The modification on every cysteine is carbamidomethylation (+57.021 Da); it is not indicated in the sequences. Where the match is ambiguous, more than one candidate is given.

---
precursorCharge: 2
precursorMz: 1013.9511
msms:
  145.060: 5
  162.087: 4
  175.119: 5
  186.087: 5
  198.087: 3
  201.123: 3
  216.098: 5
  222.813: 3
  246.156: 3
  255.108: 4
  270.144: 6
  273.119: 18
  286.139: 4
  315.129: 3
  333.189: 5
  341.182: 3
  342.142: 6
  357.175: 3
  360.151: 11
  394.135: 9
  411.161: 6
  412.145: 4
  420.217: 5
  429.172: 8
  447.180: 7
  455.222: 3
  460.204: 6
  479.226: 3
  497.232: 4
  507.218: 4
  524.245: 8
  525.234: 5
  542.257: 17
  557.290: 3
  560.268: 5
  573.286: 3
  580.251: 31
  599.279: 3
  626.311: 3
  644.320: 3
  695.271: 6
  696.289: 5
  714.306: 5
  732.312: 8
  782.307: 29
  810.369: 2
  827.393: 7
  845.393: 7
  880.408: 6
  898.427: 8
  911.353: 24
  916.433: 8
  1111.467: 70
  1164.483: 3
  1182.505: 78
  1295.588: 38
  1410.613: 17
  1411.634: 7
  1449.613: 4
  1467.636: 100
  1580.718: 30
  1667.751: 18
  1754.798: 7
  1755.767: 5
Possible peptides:
- SGQSSLGDLAVTESDCSSAR (confidence 99%)
Formula: C78H131N25O36S; Calculated mass: 2025.8909 Da; Precursor error: -1.6 ppm; Bond coverage: 17 of 19; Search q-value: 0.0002; Measured neutral mass: 2025.888 Da; Order not fixed by the main ion series: S1-G2, V11-T12
Annotation: {"1467.64": "y14+", "1182.51": "y11+", "1111.47": "y10+", "1295.59": "y12+", "580.25": "y5+", "1580.72": "y15+", "782.31": "y7+", "911.35": "y8+", "1667.75": "y16+", "273.12": "b3+", "1410.61": "y13+", "542.26": "b6-H2O+", "360.15": "b4+", "898.43": "b10-H2O+", "732.31": "b8+", "916.43": "b10+", "429.17": "b5-H2O+", "827.39": "b9-H2O+", "845.39": "b9+", "1754.80": "y17+", "447.18": "b5+", "695.27": "y6+", "342.14": "b4-H2O+", "145.06": "b2+", "714.31": "b8-H2O+", "186.09": "int. GQ", "175.12": "y1+", "333.19": "y3+", "560.27": "b6+", "420.22": "y4+", "216.10": "int. QS", "286.14": "int. LGD", "1449.61": "y14-H2O+", "255.11": "b3-H2O+", "599.28": "b7-H2O+", "198.09": "int. QS-H2O", "246.16": "y2+", "201.12": "int. SL", "357.18": "int. GDLA", "1164.48": "y11-H2O+"}

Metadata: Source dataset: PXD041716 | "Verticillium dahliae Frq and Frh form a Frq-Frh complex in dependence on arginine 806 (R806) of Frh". The sample material stems from Verticillium dahliae JR2. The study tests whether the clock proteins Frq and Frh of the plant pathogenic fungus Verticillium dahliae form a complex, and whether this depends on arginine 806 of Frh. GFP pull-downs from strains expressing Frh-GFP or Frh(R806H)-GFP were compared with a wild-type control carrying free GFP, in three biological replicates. Sample details: strain: JR2; material: mycelium; medium: simulated xylem medium; time: 2 days; extract: GFP pull-down eluate. Enzymatic digestion was performed using trypsin. Note that the instrument was Q Exactive HF. Fragments with a clear isotope pattern were recalculated as singly charged ions.